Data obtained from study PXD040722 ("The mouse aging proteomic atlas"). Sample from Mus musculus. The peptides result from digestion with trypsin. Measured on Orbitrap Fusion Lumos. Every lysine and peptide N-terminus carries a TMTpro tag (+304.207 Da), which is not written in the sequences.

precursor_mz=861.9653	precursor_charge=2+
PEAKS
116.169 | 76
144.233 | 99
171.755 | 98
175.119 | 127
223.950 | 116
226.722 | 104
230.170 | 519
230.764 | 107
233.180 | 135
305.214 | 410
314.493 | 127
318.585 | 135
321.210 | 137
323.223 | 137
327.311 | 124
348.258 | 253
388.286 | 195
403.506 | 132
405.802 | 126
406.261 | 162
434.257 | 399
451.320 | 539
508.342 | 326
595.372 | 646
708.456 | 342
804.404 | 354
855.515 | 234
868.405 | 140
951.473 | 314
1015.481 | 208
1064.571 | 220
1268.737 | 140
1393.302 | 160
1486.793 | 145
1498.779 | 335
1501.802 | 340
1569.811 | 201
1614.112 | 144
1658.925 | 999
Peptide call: ESM(ox)AEFLSGK
Confidence in the match: 99%
PTMs: oxidation on M3
Formula: C63[13C]14H125N13[15N]4O24S
Precursor mass error: +0.3 ppm
Observed mass: 1721.916 Da
Peak annotations:
451.32 → y1
508.34 → y2
595.37 → y3
708.46 → y4
434.26 → b1
868.41 → b5
1015.48 → b6
804.40 → b5-CH4SO
951.47 → b6-CH4SO
406.26 → a1
305.21 → whole tag